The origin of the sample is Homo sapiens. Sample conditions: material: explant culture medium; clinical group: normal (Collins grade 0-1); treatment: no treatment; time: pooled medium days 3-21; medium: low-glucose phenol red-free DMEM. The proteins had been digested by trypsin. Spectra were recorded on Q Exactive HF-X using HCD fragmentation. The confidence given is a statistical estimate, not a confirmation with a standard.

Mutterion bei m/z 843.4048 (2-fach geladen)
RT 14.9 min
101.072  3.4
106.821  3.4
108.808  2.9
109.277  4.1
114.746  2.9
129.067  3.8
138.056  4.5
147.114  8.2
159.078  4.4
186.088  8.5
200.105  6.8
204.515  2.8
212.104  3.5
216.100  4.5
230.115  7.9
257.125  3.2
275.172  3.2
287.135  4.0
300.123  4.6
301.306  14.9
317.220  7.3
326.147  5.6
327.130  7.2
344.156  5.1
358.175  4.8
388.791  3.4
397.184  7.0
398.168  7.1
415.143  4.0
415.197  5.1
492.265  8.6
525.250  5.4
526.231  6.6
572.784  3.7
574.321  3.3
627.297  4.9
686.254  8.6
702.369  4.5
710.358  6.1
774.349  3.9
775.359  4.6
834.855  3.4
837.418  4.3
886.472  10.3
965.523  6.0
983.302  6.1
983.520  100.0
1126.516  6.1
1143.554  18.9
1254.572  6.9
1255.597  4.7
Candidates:
1) ANTGAQC(+57.02)PPSQQEGLK (prob. 99%)
Bond coverage: 11 of 15 | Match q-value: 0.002 | Source protein: Collagen alpha-1(XVI) chain (COL16A1, Q07092) | Species: Homo sapiens | Neutral mass: 1684.795 Da
Peaks accounted for:
ion	m/z
y1 +K	147.114
y3 +GL	317.220
y5 +QE	574.321
y6 +Q	702.369
y8 +PS	886.472
y9 +P	983.520
y9²⁺	492.265
y10 +C(+57.02)	1143.554
b2 +AN	186.088
b3 +T	287.135
b4 +G	344.156
b5 +A	415.197
y9-H2O	965.523
y10-NH3	1126.516
y11-NH3	1254.572
y11-H2O²⁺	627.297
b4-H2O	326.147
b4-NH3	327.130
b5-H2O	397.184
b5-NH3	398.168
b6-H2O	525.250
b6-NH3	526.231
b7-NH3	686.254
int GA	129.067
int TG	159.078
int AQ	200.105
int TGA-H2O	212.104
int NT	216.100
int TGA	230.115
int QQ	257.125
int TGAQ	358.175
Imm-Q	101.072